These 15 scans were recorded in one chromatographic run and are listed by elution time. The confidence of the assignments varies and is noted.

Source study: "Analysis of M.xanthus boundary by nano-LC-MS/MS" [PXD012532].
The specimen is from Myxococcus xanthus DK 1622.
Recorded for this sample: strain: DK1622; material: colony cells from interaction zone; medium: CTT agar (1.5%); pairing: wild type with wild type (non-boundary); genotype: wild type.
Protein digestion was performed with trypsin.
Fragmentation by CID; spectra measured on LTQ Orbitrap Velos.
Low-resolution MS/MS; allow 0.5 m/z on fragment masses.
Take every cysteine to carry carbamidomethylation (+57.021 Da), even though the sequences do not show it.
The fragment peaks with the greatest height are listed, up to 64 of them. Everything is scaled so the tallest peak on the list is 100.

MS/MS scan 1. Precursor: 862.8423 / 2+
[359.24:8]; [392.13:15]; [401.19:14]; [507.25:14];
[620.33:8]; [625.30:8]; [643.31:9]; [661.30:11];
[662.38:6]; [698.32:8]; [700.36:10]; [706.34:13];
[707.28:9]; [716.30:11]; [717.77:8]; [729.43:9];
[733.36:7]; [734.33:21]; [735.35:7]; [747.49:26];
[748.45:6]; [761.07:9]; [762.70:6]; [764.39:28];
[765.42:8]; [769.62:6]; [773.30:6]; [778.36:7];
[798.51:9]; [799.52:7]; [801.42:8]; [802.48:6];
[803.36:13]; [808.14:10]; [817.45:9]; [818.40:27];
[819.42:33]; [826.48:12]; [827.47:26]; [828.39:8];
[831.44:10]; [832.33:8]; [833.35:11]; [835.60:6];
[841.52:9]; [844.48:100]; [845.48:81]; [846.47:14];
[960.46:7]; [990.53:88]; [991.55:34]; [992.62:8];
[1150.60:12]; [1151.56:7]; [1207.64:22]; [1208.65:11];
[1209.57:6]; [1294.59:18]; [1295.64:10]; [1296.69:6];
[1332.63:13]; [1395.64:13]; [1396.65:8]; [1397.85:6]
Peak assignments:
* 392.13 = y3
* 507.25 = y4
* 620.33 = y5
* 698.32 = y13++
* 706.34 = a7
* 716.30 = b7-H2O
* 734.33 = b7
* 735.35 = b7 isotope
* 764.39 = y7
* 765.42 = y7 isotope
* 778.36 = y14++
* 803.36 = a8
* 831.44 = b8
* 960.46 = b9
* 990.53 = y9
* 991.55 = y9 isotope
* 1150.60 = y10
* 1151.56 = y10 isotope
* 1207.64 = y11
* 1208.65 = y11 isotope
* 1294.59 = y12
* 1295.64 = y12 isotope
* 1332.63 = b13
* 1395.64 = y13
* 1396.65 = y13 isotope
Candidate sequences:
  APCTSGCPEGSIDCGR via the M+1 peak: 99%
Elemental formula: C65H106N22O27S3
Calculated monoisotopic mass: 1722.6760 Da

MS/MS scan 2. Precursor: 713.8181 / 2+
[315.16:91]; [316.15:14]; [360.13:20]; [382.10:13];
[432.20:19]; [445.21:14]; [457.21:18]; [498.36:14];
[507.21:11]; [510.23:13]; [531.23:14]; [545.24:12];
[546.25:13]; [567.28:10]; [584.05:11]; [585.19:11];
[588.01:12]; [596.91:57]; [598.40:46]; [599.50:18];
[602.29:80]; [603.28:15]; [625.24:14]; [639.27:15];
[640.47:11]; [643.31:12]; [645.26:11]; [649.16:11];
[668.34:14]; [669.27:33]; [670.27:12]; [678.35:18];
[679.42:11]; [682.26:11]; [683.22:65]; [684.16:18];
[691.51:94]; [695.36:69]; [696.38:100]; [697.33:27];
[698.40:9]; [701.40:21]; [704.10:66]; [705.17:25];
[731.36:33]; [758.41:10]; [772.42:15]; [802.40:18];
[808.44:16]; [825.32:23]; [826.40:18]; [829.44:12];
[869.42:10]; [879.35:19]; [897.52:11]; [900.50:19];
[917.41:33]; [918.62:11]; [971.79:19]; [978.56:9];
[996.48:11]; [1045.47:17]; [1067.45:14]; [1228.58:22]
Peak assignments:
* 360.13 = y3
* 382.10 = b3
* 510.23 = b4
* 545.24 = y5
* 596.91 = y11++
* 602.29 = y6
* 603.28 = y6 isotope
* 625.24 = b5
* 668.34 = a6
* 678.35 = y12++ or b6-H2O
* 696.38 = b6
* 697.33 = b6 isotope
* 731.36 = y7
* 802.40 = y8
* 825.32 = b7
* 917.41 = y9
* 1045.47 = y10
* 1067.45 = b10
Candidate sequences:
  AYFQDAEGGQGQR: 99%
Elemental formula: C60H87N19O22
Calculated monoisotopic mass: 1425.6273 Da

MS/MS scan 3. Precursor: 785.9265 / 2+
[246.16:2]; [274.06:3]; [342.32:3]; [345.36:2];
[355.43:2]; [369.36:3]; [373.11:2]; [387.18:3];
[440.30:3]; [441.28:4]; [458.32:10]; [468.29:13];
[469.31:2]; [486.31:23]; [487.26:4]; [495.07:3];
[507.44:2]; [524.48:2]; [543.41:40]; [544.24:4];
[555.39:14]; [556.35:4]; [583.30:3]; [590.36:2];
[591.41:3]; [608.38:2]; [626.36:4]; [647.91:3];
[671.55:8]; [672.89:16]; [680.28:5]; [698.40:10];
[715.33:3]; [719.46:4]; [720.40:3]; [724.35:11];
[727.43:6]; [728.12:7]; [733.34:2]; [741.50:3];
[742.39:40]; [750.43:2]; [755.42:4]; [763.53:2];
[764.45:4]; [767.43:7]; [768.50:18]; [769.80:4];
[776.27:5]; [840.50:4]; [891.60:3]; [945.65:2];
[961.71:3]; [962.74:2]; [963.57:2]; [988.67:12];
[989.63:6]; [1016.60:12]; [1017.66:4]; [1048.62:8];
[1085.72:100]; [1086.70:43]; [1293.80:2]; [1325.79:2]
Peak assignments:
* 246.16 = y2
* 369.36 = b4-H2O
* 387.18 = b4
* 440.30 = y4-H2O
* 441.28 = y4-NH3
* 458.32 = y4
* 468.29 = b5-H2O
* 486.31 = b5
* 487.26 = b5 isotope
* 543.41 = y11++
* 555.39 = y5
* 556.35 = y5 isotope
* 583.30 = b6
* 608.38 = y6-H2O
* 626.36 = y6
* 891.60 = y9
* 945.65 = b10
* 988.67 = y10
* 989.63 = y10 isotope
* 1016.60 = b11
* 1017.66 = b11 isotope
* 1085.72 = y11
* 1086.70 = y11 isotope
* 1325.79 = b14
Candidate sequences:
  LTGDVPPPPAAPPDVK: 99%
Elemental formula: C72H115N17O22
Calculated monoisotopic mass: 1569.8403 Da

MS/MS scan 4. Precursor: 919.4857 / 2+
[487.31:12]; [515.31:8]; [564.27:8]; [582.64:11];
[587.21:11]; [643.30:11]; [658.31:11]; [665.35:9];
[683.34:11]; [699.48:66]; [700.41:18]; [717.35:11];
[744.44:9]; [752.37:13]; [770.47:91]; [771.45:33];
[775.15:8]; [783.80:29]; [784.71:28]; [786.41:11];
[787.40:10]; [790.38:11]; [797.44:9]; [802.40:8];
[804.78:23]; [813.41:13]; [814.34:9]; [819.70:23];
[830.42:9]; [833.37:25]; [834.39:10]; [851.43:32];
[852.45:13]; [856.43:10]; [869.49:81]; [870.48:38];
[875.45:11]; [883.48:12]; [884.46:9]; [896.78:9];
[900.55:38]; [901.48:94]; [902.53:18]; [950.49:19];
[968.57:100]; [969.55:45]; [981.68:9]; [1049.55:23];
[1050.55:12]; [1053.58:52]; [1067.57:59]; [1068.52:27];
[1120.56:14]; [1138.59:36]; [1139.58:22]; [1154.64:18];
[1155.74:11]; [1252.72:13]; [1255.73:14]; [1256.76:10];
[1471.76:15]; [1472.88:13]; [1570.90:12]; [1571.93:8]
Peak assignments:
* 487.31 = y5
* 564.27 = b5-H2O
* 665.35 = b6-H2O
* 683.34 = b6
* 699.48 = y7
* 700.41 = y7 isotope
* 752.37 = b7-H2O
* 770.47 = y8
* 771.45 = y8 isotope
* 851.43 = b8-H2O
* 852.45 = b8-H2O isotope
* 869.49 = y9
* 870.48 = y9 isotope
* 950.49 = b9-H2O
* 968.57 = y10
* 969.55 = y10 isotope
* 1049.55 = b10-H2O
* 1050.55 = b10-H2O isotope
* 1067.57 = b10 or y11
* 1120.56 = b11-H2O
* 1138.59 = b11
* 1139.58 = b11 isotope
* 1154.64 = y12
* 1155.74 = y12 isotope
* 1255.73 = y13
* 1256.76 = y13 isotope
* 1471.76 = y15
* 1472.88 = y15 isotope
* 1570.90 = y16
* 1571.93 = y16 isotope
Candidate sequences:
  EHVTDTSVVVAPDLGAVK via the M+1 peak: 99%
Elemental formula: C80H133N21O28
Calculated monoisotopic mass: 1835.9629 Da

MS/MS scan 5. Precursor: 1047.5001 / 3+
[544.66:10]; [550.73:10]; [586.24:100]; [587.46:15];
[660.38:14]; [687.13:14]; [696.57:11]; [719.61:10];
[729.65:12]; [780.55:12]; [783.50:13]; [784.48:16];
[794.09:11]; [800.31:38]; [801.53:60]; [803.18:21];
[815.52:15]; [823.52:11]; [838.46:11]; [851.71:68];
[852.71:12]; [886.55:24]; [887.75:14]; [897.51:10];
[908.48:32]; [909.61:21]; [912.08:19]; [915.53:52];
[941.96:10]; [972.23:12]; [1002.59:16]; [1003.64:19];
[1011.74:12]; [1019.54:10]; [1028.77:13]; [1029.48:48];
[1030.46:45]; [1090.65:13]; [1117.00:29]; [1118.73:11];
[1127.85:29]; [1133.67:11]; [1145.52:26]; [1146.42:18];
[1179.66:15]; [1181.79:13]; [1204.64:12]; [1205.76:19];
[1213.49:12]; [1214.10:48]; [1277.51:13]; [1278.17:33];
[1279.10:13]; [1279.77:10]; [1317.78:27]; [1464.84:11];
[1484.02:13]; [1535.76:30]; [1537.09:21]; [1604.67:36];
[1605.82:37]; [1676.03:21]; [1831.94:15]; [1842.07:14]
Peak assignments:
* 586.24 = y6
* 794.09 = y17-H2O++
* 803.18 = y17++
* 815.52 = y8
* 823.52 = a8
* 838.46 = y18++
* 851.71 = b8
* 886.55 = y9
* 908.48 = b9
* 909.61 = b9 isotope
* 912.08 = y19++
* 941.96 = b30+++
* 1117.00 = y24++
* 1118.73 = b24-H2O++
* 1127.85 = b24++
* 1133.67 = b12
* 1145.52 = y25++
* 1179.66 = y12
* 1204.64 = b13
* 1213.49 = y26++
* 1317.78 = b14
* 1464.84 = b15
* 1535.76 = b16
* 1604.67 = y17
* 1605.82 = y17 isotope
* 1831.94 = b20
Candidate sequences:
  VGAEEEVHGPGAAIFAPAGAEHGVANDGPDAAR via the M+1 peak: 90%
Elemental formula: C134H203N41O47
Calculated monoisotopic mass: 3138.4755 Da

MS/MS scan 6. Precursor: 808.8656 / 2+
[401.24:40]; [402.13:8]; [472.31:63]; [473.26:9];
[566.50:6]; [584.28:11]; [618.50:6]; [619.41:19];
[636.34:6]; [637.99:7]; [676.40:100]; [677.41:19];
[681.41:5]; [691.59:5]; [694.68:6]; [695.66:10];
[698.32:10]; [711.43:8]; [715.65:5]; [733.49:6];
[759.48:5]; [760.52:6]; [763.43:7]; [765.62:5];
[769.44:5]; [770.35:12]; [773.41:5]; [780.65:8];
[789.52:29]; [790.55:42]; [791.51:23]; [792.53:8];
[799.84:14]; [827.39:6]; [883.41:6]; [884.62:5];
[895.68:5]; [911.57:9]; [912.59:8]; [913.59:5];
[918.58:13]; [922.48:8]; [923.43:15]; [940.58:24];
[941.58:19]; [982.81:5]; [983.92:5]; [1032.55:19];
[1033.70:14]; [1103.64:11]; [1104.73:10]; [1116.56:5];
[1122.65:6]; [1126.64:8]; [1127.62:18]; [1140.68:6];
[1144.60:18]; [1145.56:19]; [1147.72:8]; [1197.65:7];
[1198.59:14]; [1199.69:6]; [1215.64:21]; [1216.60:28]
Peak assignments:
* 401.24 = y3
* 402.13 = y3 isotope
* 472.31 = y4
* 473.26 = y4 isotope
* 584.28 = b5
* 619.41 = y5
* 676.40 = y6
* 677.41 = y6 isotope
* 681.41 = b6-NH3
* 698.32 = b6
* 789.52 = y7
* 827.39 = b7
* 918.58 = y8
* 922.48 = b8-H2O
* 923.43 = b8-NH3
* 940.58 = b8
* 1032.55 = y9
* 1033.70 = y9 isotope
* 1103.64 = y10
* 1104.73 = y10 isotope
* 1116.56 = a10
* 1126.64 = b10-H2O
* 1127.62 = b10-NH3
* 1144.60 = b10
* 1197.65 = b11-H2O
* 1198.59 = b11-NH3
* 1199.69 = b11-NH3 isotope
* 1215.64 = b11
Candidate sequences:
  YSDFANEIGFAPER via the M+1 peak: 85%
Elemental formula: C73H102N18O24
Calculated monoisotopic mass: 1614.7314 Da

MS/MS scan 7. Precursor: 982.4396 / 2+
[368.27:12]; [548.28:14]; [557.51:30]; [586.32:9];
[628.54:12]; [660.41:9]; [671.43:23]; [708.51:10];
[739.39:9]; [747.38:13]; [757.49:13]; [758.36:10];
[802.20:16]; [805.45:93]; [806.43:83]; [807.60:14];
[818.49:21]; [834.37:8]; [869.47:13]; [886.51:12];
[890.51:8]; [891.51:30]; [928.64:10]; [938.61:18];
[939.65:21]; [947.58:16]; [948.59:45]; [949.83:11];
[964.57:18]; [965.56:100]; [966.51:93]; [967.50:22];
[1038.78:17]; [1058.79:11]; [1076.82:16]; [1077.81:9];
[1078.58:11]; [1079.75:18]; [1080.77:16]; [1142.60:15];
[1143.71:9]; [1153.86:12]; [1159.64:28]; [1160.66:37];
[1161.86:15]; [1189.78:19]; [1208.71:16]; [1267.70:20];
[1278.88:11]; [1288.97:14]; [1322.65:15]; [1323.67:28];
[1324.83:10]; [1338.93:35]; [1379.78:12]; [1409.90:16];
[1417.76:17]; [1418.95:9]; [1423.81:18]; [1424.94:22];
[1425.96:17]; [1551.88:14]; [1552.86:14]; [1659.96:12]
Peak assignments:
* 548.28 = y4
* 708.51 = y5
* 739.39 = b7-H2O
* 757.49 = b7
* 805.45 = y6
* 869.47 = b8-NH3
* 886.51 = b8
* 947.58 = y7-H2O
* 965.56 = y7
* 1078.58 = y8
* 1142.60 = b10-NH3
* 1143.71 = b10-NH3 isotope
* 1159.64 = b10
* 1322.65 = y10
* 1423.81 = y11
* 1551.88 = y12
* 1552.86 = y12 isotope
Candidate sequences:
  LDALQTDELCPCNWTK: 99%
Elemental formula: C83H130N22O29S2
Calculated monoisotopic mass: 1962.8815 Da

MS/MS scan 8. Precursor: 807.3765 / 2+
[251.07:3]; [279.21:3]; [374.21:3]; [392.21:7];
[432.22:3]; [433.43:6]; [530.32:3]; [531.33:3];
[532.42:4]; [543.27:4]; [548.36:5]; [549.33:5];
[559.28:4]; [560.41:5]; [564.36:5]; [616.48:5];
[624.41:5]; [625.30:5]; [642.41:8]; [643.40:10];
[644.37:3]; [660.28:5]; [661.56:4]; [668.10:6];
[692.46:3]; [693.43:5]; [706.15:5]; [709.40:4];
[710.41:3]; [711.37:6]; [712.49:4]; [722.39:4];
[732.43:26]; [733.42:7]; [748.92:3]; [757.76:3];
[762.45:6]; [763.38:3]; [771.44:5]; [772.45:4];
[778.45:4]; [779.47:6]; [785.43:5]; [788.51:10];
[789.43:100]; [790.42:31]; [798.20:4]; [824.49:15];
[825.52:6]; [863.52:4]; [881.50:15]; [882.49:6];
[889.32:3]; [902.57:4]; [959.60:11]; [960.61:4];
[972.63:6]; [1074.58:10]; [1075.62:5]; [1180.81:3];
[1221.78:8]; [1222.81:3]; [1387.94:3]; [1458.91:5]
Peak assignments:
* 279.21 = b2
* 374.21 = b3-H2O
* 392.21 = b3
* 433.43 = y4
* 564.36 = y5
* 668.10 = y13++
* 693.43 = b6-H2O
* 711.37 = b6
* 732.43 = y7
* 733.42 = y7 isotope
* 771.44 = y8-H2O
* 789.43 = y8
* 790.42 = y8 isotope
* 824.49 = b7
* 825.52 = b7 isotope
* 863.52 = b8-H2O
* 881.50 = b8
* 882.49 = b8 isotope
* 902.57 = y9
* 959.60 = y10
* 1074.58 = y11
* 1075.62 = y11 isotope
* 1221.78 = y12
* 1222.81 = y12 isotope
Candidate sequences:
  DYIFDGIGPAMNSGR via the M+1 peak: 99%
Elemental formula: C70H105N19O23S
Calculated monoisotopic mass: 1611.7351 Da

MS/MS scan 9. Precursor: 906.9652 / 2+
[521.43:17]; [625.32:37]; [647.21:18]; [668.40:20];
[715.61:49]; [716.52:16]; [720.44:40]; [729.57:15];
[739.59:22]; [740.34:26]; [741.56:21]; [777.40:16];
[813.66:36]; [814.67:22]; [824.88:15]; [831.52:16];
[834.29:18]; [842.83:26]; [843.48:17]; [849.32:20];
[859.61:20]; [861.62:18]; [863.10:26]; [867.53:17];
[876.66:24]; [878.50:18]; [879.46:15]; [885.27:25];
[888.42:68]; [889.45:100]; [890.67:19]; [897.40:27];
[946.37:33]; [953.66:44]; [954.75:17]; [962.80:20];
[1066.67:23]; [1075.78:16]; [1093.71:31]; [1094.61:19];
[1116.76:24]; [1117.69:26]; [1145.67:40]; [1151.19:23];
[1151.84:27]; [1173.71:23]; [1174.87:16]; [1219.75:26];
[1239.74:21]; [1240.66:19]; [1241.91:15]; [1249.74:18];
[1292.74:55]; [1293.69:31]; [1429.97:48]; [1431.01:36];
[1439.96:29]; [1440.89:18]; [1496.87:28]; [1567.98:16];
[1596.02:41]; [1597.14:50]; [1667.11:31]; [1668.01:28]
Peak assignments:
* 521.43 = y5
* 625.32 = y11++
* 668.40 = y6
* 720.44 = b6
* 739.59 = y7
* 834.29 = b15++
* 867.53 = y8
* 946.37 = b8
* 1075.78 = y10-H2O
* 1093.71 = y10
* 1094.61 = y10 isotope
* 1145.67 = b10
* 1249.74 = y11
* 1292.74 = b11
* 1293.69 = b11 isotope
* 1439.96 = b12
* 1440.89 = b12 isotope
* 1496.87 = b13
* 1596.02 = b14
* 1597.14 = b14 isotope
* 1667.11 = b15
* 1668.01 = b15 isotope
Candidate sequences:
  TYGLERPEQAFFGVAK: 70%
  TFSLDRPEQAFFGVAK: 15%

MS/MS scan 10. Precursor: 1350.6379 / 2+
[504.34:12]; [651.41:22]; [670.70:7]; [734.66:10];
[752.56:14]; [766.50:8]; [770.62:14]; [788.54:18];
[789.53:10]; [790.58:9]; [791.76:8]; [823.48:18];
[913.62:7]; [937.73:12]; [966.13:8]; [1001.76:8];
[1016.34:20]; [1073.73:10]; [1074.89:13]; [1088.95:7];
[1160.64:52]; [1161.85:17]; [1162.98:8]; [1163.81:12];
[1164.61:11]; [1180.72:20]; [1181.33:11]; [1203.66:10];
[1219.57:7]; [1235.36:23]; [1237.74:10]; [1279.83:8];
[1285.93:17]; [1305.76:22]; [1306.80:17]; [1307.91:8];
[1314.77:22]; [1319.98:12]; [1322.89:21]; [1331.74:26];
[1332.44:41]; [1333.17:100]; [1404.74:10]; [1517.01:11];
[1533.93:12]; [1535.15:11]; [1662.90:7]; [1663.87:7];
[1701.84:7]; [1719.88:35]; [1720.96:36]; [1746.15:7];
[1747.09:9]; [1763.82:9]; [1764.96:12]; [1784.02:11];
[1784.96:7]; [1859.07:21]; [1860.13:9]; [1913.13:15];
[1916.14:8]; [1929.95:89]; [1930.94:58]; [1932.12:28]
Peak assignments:
* 504.34 = y4
* 651.41 = y5 or b6-H2O
* 752.56 = b7-H2O
* 766.50 = y6
* 823.48 = y7
* 1073.73 = y9
* 1160.64 = y10
* 1180.72 = y21++
* 1219.57 = b22++
* 1285.93 = y23++
* 1404.74 = y12
* 1662.90 = y14
* 1663.87 = y14 isotope
* 1701.84 = y15-H2O
* 1719.88 = y15
* 1720.96 = y15 isotope
* 1763.82 = b16
* 1764.96 = b16 isotope
* 1929.95 = y17
* 1930.94 = y17 isotope
Candidate sequences:
  EPISLETPIGEEEDSHLGDFIEDK via the M+1 peak: 99%
Elemental formula: C117H179N27O46
Calculated monoisotopic mass: 2698.2498 Da

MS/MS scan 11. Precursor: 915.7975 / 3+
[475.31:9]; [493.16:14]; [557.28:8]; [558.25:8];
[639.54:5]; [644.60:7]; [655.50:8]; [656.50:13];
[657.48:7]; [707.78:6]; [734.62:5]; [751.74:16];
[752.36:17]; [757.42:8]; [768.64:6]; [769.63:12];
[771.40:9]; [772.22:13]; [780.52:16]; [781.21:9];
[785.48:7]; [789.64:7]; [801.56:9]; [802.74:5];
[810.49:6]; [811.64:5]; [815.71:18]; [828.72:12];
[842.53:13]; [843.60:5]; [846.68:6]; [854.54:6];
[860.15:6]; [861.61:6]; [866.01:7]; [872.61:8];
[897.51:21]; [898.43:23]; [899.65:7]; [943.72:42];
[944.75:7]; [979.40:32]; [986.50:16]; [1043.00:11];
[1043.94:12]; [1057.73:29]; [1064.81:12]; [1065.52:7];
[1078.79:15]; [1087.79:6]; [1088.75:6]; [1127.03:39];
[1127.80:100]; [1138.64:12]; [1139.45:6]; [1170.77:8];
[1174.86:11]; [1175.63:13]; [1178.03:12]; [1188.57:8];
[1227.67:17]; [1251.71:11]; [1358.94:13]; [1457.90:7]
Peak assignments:
* 475.31 = b4-H2O
* 493.16 = b4
* 751.74 = y23+++
* 771.40 = b8-H2O or b16-H2O++
* 780.52 = b16++
* 842.53 = b9-H2O
* 843.60 = b9-H2O isotope
* 943.72 = y18++
* 979.40 = y19++
* 1043.00 = y21++
* 1078.79 = y22++
* 1127.03 = y23++
* 1178.03 = y24++
Candidate sequences:
  MLFTPAGAAPADGYPVVIYGHGLTGNR: 90%
Elemental formula: C125H189N33O35S
Calculated monoisotopic mass: 2744.3745 Da

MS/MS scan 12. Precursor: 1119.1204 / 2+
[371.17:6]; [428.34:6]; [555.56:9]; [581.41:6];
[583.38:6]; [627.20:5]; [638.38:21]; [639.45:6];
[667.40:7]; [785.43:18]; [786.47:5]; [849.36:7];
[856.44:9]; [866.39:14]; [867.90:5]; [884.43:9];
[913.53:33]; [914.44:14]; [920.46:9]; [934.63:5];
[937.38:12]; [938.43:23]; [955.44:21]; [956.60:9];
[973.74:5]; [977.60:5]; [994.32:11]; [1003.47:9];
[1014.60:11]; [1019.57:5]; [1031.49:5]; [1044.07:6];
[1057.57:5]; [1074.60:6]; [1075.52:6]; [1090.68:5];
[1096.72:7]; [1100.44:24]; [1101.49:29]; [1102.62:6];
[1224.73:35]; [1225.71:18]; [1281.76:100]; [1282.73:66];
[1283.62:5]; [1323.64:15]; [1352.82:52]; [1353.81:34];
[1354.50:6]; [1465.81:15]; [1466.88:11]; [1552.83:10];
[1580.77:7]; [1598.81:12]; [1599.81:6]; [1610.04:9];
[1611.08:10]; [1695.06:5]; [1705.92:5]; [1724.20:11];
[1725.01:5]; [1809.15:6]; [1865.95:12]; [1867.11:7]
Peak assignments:
* 371.17 = y3
* 555.56 = y11-H2O++
* 581.41 = y5
* 627.20 = b6
* 638.38 = y6
* 639.45 = y6 isotope
* 667.40 = b7-NH3
* 785.43 = y7
* 786.47 = y7 isotope
* 856.44 = y8 or a9
* 866.39 = b9-H2O
* 884.43 = b9
* 913.53 = y9
* 914.44 = y9 isotope
* 937.38 = b10-H2O
* 938.43 = b10-NH3
* 955.44 = b10
* 956.60 = b10 isotope
* 1014.60 = y10
* 1019.57 = y21++
* 1224.73 = y12
* 1225.71 = y12 isotope
* 1281.76 = y13
* 1282.73 = y13 isotope
* 1323.64 = b14
* 1352.82 = y14
* 1353.81 = y14 isotope
* 1465.81 = y15
* 1466.88 = y15 isotope
* 1552.83 = y16
* 1580.77 = b17-H2O
* 1598.81 = b17
* 1599.81 = b17 isotope
* 1610.04 = y17
* 1611.08 = y17 isotope
* 1705.92 = y18-H2O
* 1865.95 = b20
* 1867.11 = b20 isotope
Candidate sequences:
  TPVSQNGSLAGPLTGAFGPLPVR via the M+1 peak: 99%
Elemental formula: C100H162N28O30
Calculated monoisotopic mass: 2235.2012 Da

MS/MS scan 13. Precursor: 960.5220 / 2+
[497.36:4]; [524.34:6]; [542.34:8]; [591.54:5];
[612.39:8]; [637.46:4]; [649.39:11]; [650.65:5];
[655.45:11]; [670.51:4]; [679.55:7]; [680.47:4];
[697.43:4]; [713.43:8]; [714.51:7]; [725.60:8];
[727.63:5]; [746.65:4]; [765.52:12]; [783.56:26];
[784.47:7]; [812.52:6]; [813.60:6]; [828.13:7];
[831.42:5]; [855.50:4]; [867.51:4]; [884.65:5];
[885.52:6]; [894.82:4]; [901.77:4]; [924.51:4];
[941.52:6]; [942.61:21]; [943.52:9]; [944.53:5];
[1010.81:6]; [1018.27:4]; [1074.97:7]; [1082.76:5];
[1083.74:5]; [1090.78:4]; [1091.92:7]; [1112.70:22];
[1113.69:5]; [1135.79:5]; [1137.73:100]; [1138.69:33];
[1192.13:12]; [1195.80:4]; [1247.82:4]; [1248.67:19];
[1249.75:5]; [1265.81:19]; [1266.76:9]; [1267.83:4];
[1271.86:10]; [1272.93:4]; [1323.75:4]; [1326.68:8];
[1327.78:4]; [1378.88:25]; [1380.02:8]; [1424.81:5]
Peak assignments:
* 524.34 = b5-H2O
* 542.34 = b5
* 637.46 = b6-H2O
* 649.39 = y5
* 655.45 = b6
* 746.65 = y12++
* 765.52 = b7-H2O
* 783.56 = b7
* 784.47 = b7 isotope
* 812.52 = y6
* 1090.78 = b10-H2O
* 1137.73 = y9
* 1138.69 = y9 isotope
* 1247.82 = y10-H2O
* 1248.67 = y10-NH3
* 1249.75 = y10-NH3 isotope
* 1265.81 = y10
* 1266.76 = y10 isotope
* 1271.86 = b11
* 1272.93 = b11 isotope
* 1378.88 = y11
* 1380.02 = y11 isotope
Candidate sequences:
  VLDTILQPDLYPELYK: 90%
Elemental formula: C91H142N18O27
Calculated monoisotopic mass: 1919.0292 Da

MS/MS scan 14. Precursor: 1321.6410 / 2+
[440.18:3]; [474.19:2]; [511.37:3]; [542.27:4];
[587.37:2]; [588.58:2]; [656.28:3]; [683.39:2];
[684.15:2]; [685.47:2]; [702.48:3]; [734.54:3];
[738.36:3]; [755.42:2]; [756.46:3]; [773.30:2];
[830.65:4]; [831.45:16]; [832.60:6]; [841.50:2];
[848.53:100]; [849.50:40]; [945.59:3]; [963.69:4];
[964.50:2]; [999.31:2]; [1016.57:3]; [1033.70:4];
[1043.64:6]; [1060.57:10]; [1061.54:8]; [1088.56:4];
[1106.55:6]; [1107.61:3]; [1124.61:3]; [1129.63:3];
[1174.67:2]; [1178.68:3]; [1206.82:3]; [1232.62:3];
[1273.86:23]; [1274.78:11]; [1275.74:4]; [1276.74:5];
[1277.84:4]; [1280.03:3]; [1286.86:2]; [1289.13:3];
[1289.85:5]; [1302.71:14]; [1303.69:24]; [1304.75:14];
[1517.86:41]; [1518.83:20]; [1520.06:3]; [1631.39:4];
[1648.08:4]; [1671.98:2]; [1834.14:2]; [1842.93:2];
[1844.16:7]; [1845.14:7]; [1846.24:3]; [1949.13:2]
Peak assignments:
* 511.37 = y4
* 1106.55 = b10-H2O
* 1124.61 = b10
* 1178.68 = y11
* 1517.86 = y14
* 1518.83 = y14 isotope
Candidate sequences:
  YGQDMVDTTIPLEANLANAISYNK via the M+1 peak: 35%
  YGQDMVDTTIPLEAN(+0.98)LANAISYNK: 5%
  YGQDMVDTTIPLEANLAN(+0.98)AISYNK: 5%

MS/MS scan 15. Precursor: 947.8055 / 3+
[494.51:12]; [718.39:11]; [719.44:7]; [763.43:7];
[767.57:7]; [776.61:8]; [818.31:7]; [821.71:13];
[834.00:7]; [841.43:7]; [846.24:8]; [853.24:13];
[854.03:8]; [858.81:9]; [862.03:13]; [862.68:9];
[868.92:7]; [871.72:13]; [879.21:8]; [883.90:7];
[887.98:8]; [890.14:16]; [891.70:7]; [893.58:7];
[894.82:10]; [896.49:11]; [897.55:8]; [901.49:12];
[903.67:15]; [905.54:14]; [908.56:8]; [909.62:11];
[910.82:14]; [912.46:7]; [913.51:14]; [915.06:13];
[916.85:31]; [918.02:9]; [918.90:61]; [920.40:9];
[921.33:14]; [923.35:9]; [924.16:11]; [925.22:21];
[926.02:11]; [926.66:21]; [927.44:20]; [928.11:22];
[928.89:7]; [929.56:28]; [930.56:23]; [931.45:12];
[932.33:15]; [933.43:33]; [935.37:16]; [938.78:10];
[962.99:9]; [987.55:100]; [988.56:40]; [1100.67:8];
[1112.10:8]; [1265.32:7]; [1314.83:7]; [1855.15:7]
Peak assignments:
* 494.51 = y10++
* 718.39 = y7
* 862.03 = b16-H2O++
* 918.90 = b17-H2O++ or b17-NH3++
* 987.55 = y10
* 988.56 = y10 isotope
* 1100.67 = y11
* 1265.32 = y24++
* 1314.83 = y25++
Candidate sequences:
  VLVDANLGWFHQTASTLPGDGSNLGDR via the M+1 peak: 40%